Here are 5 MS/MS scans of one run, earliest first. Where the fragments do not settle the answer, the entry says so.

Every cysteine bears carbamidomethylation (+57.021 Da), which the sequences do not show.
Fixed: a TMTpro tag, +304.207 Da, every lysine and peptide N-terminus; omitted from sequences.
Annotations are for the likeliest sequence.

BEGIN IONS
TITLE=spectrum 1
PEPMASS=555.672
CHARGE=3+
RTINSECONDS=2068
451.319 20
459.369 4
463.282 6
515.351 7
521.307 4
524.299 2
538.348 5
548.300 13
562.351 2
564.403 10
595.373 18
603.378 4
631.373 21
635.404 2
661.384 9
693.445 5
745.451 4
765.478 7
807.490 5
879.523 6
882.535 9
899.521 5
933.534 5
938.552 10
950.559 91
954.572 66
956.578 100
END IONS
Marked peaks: none
Rank 1: not identified
Observed mass: 1663.994 Da

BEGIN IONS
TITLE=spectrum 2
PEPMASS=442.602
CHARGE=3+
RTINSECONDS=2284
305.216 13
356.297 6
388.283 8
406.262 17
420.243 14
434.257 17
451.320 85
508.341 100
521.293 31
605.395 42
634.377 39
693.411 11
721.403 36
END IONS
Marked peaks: 451.320 y1 | 508.341 y2 | 605.395 y3 | 434.257 b1 | 521.293 b2 | 634.377 b3 | 721.403 b4 | 406.262 a1 | 693.411 a4 | 305.216 intact tag
Rank 1: ESLSPGK
Chance of being right: 95%
Modifications: only the fixed ones; Formula: C46[13C]14H102N10[15N]4O18; Taxon: Homo sapiens; Observed mass: 1324.784 Da

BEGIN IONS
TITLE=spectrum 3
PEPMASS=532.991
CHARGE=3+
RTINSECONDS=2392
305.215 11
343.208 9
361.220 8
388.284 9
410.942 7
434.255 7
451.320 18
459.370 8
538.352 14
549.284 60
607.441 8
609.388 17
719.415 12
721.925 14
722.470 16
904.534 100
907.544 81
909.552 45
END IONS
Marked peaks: 451.320 y1 | 538.352 y2 | 609.388 y3 | 722.470 y4 | 434.255 b1 | 549.284 b2 | 305.215 intact tag
Rank 1: EDGRLLASK
Chance of being right: 95%
Modifications: only the fixed ones; Formula: C57[13C]14H123N15[15N]4O21; Taxon: Homo sapiens; Observed mass: 1595.951 Da

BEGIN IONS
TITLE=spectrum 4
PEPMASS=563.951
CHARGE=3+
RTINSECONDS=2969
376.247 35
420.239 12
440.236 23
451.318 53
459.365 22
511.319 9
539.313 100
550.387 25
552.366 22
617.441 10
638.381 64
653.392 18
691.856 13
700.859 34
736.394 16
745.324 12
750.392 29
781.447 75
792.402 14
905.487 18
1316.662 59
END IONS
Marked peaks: none
Rank 1: unidentified
Observed mass: 1688.831 Da

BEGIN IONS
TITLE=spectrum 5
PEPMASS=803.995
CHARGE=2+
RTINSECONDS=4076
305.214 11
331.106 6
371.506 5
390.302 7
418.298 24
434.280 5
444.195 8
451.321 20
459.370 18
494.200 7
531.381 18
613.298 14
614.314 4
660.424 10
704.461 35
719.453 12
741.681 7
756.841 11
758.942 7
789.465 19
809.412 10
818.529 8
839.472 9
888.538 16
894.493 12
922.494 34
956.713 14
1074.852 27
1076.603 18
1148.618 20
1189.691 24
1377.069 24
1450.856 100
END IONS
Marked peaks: none
Rank 1: no reliable match
Observed mass: 1605.975 Da

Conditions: The sample comes from Homo sapiens. Sample conditions: run type: fraction series; extract: whole proteome (no phospho-enrichment); tmt channels: vehicle (DMSO) or ALK inhibitor (AL1), monoculture or coculture with fibroblasts, 4 replicates each; fraction: 14. The proteins underwent trypsin digestion. The instrument in this experiment was Q Exactive.